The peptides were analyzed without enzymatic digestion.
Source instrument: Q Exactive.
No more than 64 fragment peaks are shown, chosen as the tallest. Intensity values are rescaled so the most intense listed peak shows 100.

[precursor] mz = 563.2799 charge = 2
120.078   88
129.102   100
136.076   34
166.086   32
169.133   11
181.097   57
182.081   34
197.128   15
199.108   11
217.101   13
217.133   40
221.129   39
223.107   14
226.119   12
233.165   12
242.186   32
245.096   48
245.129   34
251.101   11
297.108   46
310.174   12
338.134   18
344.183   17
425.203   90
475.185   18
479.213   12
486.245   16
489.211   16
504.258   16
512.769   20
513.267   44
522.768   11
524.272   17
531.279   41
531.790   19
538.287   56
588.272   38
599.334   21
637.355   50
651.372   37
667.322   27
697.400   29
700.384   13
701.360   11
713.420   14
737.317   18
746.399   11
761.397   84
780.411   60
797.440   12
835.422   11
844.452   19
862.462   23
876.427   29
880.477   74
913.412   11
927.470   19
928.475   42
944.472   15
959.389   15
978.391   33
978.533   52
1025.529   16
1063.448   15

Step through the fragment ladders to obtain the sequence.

Precursor: m/z 563.2799; charge: 2+; neutral mass: 1124.545 Da.

The y-ion series, read from the C-terminus, with a start of 19.018 (water plus a proton):
y1 182.081: +163.063 = Y
y2 297.108: +115.027 = D
y3 425.203: +128.095 = K
y4 538.287: +113.084 = L/I
y5 651.372: +113.085 = L/I
y6 780.411: +129.039 = E
Going from the last y ion to the whole peptide (MH+): 345.14 = a gap (residues unknown)

With a proton (1.007) as the starting point, the b ladder from the N-terminus reads:
b2 245.096: +244.089 = possibly D + E, or M(+15.99) + P (order not shown)
b4 475.185: +230.089 = possibly E + T, or M + V (order not shown)
b5 588.272: +113.087 = L/I
b6 701.360: +113.088 = L/I
b8 944.472: +243.112 = possibly D + K, or G + W (order not shown)
What is left from the last b ion to MH+ less water: 163.07 = Y

Given the precursor mass, the b ion at 245.096 and the y ion at 780.411 break bonds that are 101.05 apart: T

Combined: (244.089 Da)TELLKDY. These steps give only the mass of each gap. L stands for leucine or isoleucine, which have the same mass.

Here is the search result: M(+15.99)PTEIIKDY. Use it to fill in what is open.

The gap of 244.089 is M(+15.99)P, calculated 244.088.
Peptide mass: 1124.542 Da (calculated).

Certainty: 99%
Annotation:
182.081,y1
297.108,y2
425.203,y3
538.287,y4
651.372,y5
780.411,y6
245.096,b2
475.185,b4
588.272,b5
701.360,b6
944.472,b8
181.097,b2-CH4SO
524.272,b5-CH4SO
637.355,b6-CH4SO
880.477,b8-CH4SO
217.101,a2
531.279,p-CH4SO++
344.183,internal TEI
136.076,Imm-Y